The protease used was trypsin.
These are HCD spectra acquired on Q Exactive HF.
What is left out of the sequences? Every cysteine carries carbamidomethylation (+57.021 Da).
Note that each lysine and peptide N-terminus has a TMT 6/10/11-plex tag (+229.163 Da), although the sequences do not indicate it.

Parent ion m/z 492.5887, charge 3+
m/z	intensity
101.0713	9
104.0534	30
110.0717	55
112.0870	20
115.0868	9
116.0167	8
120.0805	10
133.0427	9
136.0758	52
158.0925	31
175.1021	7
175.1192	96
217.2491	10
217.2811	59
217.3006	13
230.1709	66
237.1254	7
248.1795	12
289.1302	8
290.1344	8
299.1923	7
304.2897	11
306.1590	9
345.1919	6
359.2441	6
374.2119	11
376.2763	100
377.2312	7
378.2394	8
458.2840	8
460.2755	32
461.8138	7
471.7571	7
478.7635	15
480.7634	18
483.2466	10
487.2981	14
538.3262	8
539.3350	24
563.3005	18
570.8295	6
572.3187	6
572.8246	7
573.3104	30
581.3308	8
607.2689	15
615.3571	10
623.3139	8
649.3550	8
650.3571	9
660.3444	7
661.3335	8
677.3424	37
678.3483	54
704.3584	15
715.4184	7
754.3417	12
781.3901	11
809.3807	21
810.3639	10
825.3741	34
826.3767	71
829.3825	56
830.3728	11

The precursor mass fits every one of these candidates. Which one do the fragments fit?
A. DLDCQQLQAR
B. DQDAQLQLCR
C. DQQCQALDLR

A

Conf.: 99%
Fragment matches: 101.0713 (immonium Q), 112.0870 (immonium R-NH3), 133.0427 (immonium C(cam)), 158.0925 (y1-NH3), 175.1192 (y1), 230.1709 (cleaved tag), 345.1919 (b1), 374.2119 (y3), 458.2840 (b2), 487.2981 (y4), 573.3104 (b3), 615.3571 (y5)